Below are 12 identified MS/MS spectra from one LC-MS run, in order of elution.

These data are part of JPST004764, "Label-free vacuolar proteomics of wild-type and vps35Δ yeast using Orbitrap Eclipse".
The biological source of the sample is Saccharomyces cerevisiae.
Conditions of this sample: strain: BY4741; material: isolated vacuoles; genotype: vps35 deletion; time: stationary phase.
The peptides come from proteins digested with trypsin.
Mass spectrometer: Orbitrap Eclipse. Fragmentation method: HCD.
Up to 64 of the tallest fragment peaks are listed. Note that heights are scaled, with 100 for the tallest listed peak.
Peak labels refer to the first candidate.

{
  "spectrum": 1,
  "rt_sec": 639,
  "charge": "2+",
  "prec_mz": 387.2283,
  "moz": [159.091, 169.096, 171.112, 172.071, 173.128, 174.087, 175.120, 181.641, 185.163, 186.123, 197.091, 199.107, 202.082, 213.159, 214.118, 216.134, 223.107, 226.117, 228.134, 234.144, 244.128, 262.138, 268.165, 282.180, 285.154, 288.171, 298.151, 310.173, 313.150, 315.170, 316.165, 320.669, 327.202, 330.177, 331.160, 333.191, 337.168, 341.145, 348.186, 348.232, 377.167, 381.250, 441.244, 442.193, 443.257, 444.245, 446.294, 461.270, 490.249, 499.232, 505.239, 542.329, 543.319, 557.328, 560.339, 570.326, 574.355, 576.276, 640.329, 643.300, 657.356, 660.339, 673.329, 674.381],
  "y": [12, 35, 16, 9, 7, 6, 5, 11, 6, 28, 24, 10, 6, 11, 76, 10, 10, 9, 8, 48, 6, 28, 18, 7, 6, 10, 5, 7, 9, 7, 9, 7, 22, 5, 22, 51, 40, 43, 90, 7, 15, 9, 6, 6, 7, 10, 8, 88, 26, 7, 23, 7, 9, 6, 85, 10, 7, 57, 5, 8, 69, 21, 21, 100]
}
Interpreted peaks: {"NS-CO internal": 174.087, "VL-CO internal": 185.163, "a2": 186.123, "b2-NH3": 197.091, "NS internal": 202.082, "VL internal": 213.159, "b2": 214.118, "y2-H2O": 216.134, "LN internal": 228.134, "y2": 234.144, "NVL internal": 327.202, "y3-H2O": 330.177, "y3-NH3": 331.160, "y3": 348.186, "NVLN internal": 441.244, "y4-H2O": 443.257, "y4-NH3": 444.245, "y4": 461.270, "y5-H2O": 542.329, "y5": 560.339, "y6-NH3": 657.356, "y6": 674.381}
ID: VNVLNSK
Certainty: 99%
Likely also present: TPAGDWK/2 at m/z 387.69, with b2 199.107, y2 333.191, b5 442.193, y4 505.239, y5 576.276, y6 673.329

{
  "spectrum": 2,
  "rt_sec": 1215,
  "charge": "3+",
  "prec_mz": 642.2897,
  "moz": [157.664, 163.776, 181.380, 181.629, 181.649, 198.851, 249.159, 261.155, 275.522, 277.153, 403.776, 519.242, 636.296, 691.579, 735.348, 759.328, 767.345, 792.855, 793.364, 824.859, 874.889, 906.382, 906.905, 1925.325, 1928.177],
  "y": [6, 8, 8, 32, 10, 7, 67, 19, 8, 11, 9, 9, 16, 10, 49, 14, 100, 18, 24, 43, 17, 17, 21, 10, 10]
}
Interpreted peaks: {"a2": 249.159, "y2": 261.155, "b2": 277.153, "y4": 519.242, "y12-CH4SO²⁺": 735.348, "b12-H2O²⁺": 759.328, "y12²⁺": 767.345, "y13-CH4SO²⁺": 792.855, "y13²⁺": 824.859, "y14²⁺": 906.382}
ID: IYDPELM[+15.9949]RQEDEENK
Certainty: 90%

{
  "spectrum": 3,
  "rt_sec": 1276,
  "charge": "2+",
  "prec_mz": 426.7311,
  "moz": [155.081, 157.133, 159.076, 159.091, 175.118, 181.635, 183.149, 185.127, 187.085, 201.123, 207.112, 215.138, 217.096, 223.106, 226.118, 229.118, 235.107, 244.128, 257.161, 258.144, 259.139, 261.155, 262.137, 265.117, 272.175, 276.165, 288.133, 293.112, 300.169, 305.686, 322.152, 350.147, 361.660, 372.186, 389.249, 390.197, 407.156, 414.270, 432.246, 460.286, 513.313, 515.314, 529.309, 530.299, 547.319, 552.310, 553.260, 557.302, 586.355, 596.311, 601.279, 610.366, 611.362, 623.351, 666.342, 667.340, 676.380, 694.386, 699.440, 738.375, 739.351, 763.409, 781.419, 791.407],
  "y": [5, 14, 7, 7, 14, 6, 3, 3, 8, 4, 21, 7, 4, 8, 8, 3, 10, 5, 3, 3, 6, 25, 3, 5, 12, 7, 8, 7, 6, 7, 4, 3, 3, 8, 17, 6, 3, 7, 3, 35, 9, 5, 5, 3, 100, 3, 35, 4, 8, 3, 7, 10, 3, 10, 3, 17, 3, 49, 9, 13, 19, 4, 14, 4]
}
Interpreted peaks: {"AL-CO internal": 157.133, "b2": 159.076, "y1": 175.118, "AL internal": 185.127, "SF-CO internal": 207.112, "LT internal": 215.138, "SF-H2O internal": 217.096, "SF internal": 235.107, "y2-NH3": 259.139, "y2": 276.165, "b3-H2O": 288.133, "y3": 389.249, "y4": 460.286, "y5-H2O": 529.309, "y5": 547.319, "y6-H2O": 676.380, "y6": 694.386, "y7-H2O": 763.409, "y7": 781.419}
ID: ASFSALTR
Certainty: 99%
Likely also present: GPLATPIGK/2 at m/z 427.26, with b2 155.081, y4 414.270, y5 515.314, y6 586.355, y7 699.440

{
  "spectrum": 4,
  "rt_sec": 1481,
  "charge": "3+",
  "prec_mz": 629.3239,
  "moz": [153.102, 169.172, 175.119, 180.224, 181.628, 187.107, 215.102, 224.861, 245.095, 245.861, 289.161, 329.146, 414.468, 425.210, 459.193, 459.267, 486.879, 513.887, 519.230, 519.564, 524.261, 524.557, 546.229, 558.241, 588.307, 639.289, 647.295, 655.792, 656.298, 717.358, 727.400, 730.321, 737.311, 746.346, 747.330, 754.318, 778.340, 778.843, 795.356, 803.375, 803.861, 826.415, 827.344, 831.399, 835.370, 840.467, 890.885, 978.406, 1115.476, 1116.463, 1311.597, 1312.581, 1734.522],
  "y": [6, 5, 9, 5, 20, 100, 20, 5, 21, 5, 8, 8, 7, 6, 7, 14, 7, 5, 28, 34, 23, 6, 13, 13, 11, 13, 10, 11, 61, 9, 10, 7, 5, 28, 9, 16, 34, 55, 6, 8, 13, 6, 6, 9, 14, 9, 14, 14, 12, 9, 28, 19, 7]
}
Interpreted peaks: {"y1": 175.119, "y2": 289.161, "y4": 459.267, "y5": 588.307, "y6": 717.358, "b6": 727.400, "y7": 831.399, "b7": 840.467}
ID: VKQEELLNTNEEGINR
Certainty: 90%

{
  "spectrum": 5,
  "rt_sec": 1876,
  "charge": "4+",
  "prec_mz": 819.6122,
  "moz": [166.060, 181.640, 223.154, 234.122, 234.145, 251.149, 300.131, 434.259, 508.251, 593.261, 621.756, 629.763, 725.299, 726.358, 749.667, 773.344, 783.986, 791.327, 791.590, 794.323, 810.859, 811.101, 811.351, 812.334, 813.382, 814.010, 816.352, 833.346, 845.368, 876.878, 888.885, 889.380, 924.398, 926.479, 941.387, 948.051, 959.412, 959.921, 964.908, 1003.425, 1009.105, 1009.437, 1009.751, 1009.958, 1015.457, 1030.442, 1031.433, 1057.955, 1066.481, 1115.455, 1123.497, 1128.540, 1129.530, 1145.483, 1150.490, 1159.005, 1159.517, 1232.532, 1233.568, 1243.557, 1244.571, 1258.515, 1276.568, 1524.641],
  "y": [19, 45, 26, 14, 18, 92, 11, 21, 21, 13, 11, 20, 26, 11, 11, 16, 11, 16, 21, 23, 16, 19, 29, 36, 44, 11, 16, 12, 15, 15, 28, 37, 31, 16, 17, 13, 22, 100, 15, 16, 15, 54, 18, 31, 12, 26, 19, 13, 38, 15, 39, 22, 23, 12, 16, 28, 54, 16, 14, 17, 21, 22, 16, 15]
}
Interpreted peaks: {"a2": 223.154, "y2": 234.145, "b2": 251.149, "ANN internal": 300.131, "y4": 434.259, "b5": 508.251, "b12²⁺": 629.763, "b7": 725.299, "y6": 726.358, "b23³⁺": 783.986, "b8-H2O": 794.323, "y15-H2O²⁺": 811.351, "b8": 812.334, "y16²⁺": 888.885, "y16²⁺ iso1": 889.380, "y17²⁺": 924.398, "y8": 926.479, "b9-H2O": 941.387, "b27³⁺": 948.051, "b9": 959.412, "y18²⁺": 959.921, "y29³⁺": 1009.105, "b10": 1030.442, "y20-NH3²⁺": 1057.955, "y20²⁺": 1066.481, "y21²⁺": 1123.497, "y10": 1128.540, "y22-NH3²⁺": 1150.490, "y22²⁺": 1159.005, "y23²⁺": 1232.532, "y11": 1243.557, "y11 iso1": 1244.571, "b12": 1258.515}
ID: LHGAEGC[+57.0215]SFANNVAAHDSGHDSDLSYESLSK
Certainty: 99%

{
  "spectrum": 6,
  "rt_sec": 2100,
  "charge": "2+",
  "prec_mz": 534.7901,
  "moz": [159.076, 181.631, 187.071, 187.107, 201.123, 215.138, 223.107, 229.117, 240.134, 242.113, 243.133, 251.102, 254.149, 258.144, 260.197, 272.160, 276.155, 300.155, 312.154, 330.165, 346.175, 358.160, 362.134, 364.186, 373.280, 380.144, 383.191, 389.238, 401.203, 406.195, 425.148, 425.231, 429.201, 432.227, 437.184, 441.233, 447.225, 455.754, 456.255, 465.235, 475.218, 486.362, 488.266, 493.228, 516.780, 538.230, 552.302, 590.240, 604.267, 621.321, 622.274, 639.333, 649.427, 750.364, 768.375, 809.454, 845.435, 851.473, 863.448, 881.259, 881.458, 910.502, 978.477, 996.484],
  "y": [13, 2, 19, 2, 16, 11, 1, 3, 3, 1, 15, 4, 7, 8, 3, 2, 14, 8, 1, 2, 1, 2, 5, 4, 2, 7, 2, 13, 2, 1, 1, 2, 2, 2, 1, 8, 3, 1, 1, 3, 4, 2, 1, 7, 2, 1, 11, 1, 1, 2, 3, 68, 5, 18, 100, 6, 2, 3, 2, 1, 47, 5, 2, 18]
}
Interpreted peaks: {"b2": 159.076, "b3-H2O": 242.113, "y2": 260.197, "y3": 373.280, "y7²⁺": 455.754, "y7²⁺ iso1": 456.255, "y4": 486.362, "y5": 649.427, "y6": 809.454, "y7": 910.502}
ID: GTTC[+57.0215]YLILK
Certainty: 90%

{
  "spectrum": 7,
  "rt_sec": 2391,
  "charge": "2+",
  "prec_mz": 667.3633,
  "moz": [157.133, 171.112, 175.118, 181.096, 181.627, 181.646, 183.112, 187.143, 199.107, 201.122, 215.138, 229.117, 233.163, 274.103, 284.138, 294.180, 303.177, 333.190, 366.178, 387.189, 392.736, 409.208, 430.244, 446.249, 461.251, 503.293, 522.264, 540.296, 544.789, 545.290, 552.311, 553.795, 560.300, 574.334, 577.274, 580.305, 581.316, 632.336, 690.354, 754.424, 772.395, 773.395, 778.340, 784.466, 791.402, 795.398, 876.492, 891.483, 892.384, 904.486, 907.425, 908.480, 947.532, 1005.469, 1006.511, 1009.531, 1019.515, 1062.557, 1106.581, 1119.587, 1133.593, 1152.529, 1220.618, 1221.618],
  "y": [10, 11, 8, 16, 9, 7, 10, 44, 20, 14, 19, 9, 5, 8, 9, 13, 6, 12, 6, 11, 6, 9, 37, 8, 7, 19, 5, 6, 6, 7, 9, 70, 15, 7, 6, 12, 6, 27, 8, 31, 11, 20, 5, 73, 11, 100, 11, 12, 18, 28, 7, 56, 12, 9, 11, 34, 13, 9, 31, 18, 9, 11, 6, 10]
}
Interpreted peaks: {"a2": 187.143, "b2": 215.138, "y2": 333.190, "LDH internal": 366.178, "y3": 430.244, "y7²⁺": 446.249, "a5": 552.311, "y9²⁺": 560.300, "b5": 580.305, "y6": 754.424, "b7-H2O": 773.395, "b7": 791.402, "a8": 876.492, "y7": 891.483, "b8": 904.486, "y8": 1006.511, "y9": 1119.587}
ID: TILDHPNIPWK
Certainty: 99%
Likely also present: LDPTIYESIQR/2 at m/z 667.85, with y1 175.118, b2 229.117, y2 303.177, y4 503.293, y5 632.336, y6 795.398, y7 908.480, y8 1009.531, y9 1106.581

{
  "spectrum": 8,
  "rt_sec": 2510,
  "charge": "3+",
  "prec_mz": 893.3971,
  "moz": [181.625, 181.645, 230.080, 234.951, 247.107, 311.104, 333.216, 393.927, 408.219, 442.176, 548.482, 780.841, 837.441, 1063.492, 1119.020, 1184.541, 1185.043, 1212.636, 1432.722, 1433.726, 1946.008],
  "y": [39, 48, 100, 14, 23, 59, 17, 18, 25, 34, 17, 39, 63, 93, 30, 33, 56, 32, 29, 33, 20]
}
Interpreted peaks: {"b2-CH4SO": 247.107, "b2": 311.104, "y3": 408.219, "y7": 837.441, "y18²⁺": 1063.492, "y19-NH3²⁺": 1119.020, "y20²⁺": 1184.541, "y20²⁺ iso1": 1185.043, "y10": 1212.636, "y12": 1432.722, "y12 iso1": 1433.726}
ID: YM[+15.9949]NQPSENHEGYFEVSTIQNFK
Certainty: 90%

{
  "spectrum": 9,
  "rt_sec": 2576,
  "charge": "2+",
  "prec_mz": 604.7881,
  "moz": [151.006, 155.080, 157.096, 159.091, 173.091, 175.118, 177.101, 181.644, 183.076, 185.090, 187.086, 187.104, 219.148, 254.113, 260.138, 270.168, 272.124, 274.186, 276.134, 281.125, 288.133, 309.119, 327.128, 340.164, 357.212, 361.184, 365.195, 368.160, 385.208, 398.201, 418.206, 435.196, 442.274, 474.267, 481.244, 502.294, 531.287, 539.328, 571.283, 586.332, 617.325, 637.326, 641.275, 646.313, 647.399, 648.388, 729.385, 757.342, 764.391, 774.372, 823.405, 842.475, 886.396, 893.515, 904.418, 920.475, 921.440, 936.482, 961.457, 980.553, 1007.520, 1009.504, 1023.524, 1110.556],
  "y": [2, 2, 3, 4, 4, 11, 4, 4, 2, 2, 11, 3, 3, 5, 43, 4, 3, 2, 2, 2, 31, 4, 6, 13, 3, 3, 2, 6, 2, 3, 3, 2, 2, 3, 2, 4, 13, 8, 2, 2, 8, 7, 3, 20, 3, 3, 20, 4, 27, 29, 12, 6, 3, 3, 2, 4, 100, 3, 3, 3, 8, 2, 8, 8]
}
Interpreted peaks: {"W immonium": 159.091, "y1": 175.118, "a2": 260.138, "FQ internal": 276.134, "b2": 288.133, "y3": 418.206, "b3": 435.196, "y4": 531.287, "y5": 646.313, "y6-NH3": 757.342, "y6": 774.372, "y7-NH3": 904.418, "y7": 921.440}
ID: TWFQDLQDR
Certainty: 99%

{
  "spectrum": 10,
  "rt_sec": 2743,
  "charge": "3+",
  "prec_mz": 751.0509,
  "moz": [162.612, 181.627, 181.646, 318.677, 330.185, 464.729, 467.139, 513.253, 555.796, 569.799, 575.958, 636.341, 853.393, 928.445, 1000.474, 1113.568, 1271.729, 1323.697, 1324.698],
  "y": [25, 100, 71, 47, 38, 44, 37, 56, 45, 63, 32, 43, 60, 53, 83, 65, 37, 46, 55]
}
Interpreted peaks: {"b6²⁺": 318.677, "b8²⁺": 464.729, "b9²⁺": 513.253, "b10²⁺": 569.799, "b6": 636.341, "y7": 853.393, "b8": 928.445, "y8": 1000.474, "y9": 1113.568, "y11": 1323.697, "y11 iso1": 1324.698}
ID: KVDGVHYEPLLFNDNSYLK
Certainty: 90%

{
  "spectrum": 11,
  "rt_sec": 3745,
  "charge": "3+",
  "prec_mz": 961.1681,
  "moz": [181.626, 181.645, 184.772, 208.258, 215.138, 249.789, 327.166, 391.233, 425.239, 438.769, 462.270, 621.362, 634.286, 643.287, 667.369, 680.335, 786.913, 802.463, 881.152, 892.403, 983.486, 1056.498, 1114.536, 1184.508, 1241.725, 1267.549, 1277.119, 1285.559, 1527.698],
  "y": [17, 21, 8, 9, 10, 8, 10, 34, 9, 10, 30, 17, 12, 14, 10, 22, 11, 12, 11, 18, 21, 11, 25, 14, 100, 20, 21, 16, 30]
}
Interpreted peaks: {"TL internal": 215.138, "PTQ internal": 327.166, "y3": 391.233, "y4": 462.270, "y11²⁺": 621.362, "b11-H2O²⁺": 634.286, "b11²⁺": 643.287, "b6": 680.335, "b8": 892.403, "b10": 1184.508, "y11": 1241.725, "b11-H2O": 1267.549, "b11": 1285.559, "b13": 1527.698}
ID: SLHLDNPDYETLELPTQLNLLAPFK
Certainty: 90%

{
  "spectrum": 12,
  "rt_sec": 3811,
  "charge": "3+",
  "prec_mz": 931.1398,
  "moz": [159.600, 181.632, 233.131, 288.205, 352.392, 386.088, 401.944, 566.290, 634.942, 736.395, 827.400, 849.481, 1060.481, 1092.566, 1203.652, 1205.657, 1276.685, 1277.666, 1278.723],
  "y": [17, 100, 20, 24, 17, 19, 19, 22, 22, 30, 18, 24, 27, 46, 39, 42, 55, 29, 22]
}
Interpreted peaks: {"a2": 233.131, "y2": 288.205, "y4": 566.290, "y6": 736.395, "y7": 849.481, "b10": 1060.481, "y9": 1092.566, "y10": 1205.657, "y11": 1276.685}
ID: M[+15.9949]IEASEGNIVIDNIAINEIGLYDLR
Certainty: 90%